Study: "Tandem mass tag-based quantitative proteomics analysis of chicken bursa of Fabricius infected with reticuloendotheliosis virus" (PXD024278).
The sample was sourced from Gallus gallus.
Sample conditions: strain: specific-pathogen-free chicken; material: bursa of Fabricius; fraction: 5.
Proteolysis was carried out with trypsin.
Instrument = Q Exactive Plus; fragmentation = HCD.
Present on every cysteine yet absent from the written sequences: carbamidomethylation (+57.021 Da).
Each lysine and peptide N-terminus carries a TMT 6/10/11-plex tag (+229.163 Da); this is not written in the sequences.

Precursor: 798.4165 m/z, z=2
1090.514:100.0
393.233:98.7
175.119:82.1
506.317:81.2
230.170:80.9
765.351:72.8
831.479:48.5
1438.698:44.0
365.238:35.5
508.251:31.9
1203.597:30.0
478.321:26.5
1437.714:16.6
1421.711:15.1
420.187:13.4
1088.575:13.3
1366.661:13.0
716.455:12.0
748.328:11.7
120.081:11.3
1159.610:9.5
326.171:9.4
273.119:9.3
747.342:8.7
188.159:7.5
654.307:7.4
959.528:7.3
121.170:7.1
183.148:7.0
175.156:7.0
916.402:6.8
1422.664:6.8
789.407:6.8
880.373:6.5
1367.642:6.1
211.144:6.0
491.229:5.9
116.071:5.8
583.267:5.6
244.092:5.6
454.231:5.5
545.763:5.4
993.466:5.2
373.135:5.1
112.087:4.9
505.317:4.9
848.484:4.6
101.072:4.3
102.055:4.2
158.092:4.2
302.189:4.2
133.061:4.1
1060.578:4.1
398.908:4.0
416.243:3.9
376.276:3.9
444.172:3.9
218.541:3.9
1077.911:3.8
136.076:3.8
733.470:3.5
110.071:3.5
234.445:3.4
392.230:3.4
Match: YLPLDQEAFDR (almost certain, 99%)
Chemical formula: C70[13C]4H111N16[15N]O22; Matched intensity: 83%; Cleavages seen: 8 of 10; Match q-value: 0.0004; From protein: Arachidonate--CoA ligase (SLC27A4, A0A8V1ABS5); Location: 662-672; Neutral mass: 1594.818 Da
Annotation: Q immonium 101.072 | E immonium 102.055 | R-17 immonium 112.087 | F immonium 120.081 | Y immonium 136.076 | y1-17 158.092 | y1 175.119 | int(LP-28) 183.148 | int(LP) 211.144 | tag ion 230.170 | int(DQ) 244.092 | y2-17 273.119 | int(PLD) 326.171 | a1 365.238 | int(DQE) 373.135 | b1 393.233 | y3-17 420.187 | int(DQEA) 444.172 | int(PLDQ) 454.231 | a2 478.321 | y4-17 491.229 | b2 506.317 | y4 508.251 | y9^2 545.763 | int(PLDQE) 583.267 | int(PLDQEA) 654.307 | b4 716.455 | y6-18 747.342 | y6-17 748.328 | y6 765.351 | p-18^2 789.407 | b5 831.479 | y7 880.373 | y8 993.466 | b7 1088.575 | y9 1090.514 | b8 1159.610 | y10 1203.597 | b10 1421.711